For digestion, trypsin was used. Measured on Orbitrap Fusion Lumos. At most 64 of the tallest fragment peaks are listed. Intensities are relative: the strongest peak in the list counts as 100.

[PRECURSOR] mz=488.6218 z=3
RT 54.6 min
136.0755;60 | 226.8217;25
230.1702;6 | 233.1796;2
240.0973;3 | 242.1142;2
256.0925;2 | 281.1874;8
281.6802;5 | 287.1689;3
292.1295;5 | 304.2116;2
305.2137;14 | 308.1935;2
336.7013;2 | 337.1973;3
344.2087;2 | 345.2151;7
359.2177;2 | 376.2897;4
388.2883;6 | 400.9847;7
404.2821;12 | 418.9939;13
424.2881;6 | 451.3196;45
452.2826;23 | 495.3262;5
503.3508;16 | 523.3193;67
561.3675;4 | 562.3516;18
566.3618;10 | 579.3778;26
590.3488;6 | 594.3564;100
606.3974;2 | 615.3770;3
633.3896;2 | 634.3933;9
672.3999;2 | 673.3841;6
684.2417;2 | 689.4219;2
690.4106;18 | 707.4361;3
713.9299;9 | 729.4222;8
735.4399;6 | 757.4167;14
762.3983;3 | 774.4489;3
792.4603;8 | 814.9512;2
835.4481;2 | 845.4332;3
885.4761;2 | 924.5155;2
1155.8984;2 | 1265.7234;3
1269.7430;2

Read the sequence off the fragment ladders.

The precursor ion at m/z 488.6218 carries charge 3+, so its neutral mass is 1462.844 Da.

y series, C-terminal residue first, counted from water plus a proton (19.018):
y1 451.3196: +432.3018 = K(+304.21)
y2 579.3778: +128.0582 = Q
y3 707.4361: +128.0583 = Q
From the final y ion to the whole peptide (MH+): 756.41 = residues not identified by this step

b series, N-terminal residue first, counted from a proton (1.007):
b1 452.2826: +451.2753 = F with the terminal +304.21
b2 523.3193: +71.0367 = A
b3 594.3564: +71.0371 = A
b4 757.4167: +163.0603 = Y
b5 885.4761: +128.0594 = Q
From: last b ion; to: whole peptide (MH+ - H2O); difference: 560.36 = a gap consistent with K(+304.21) + Q

Peptide matched to the spectrum: (+304.21)-FAAYQQK(+304.21), computed mass 1462.843 Da.

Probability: 0.99
Explained peaks: imm Y 136.0755 | y2-NH3++ 281.6802 | int. YQ 292.1295 | intact tag 305.2137 | a1 424.2881 | y1 451.3196 | b1 452.2826 | a2 495.3262 | b2 523.3193 | y2-H2O 561.3675 | y2-NH3 562.3516 | a3 566.3618 | y2 579.3778 | b3 594.3564 | y3-H2O 689.4219 | y3-NH3 690.4106 | y3 707.4361 | a4 729.4222 | b4 757.4167 | b5 885.4761 | y5-NH3 924.5155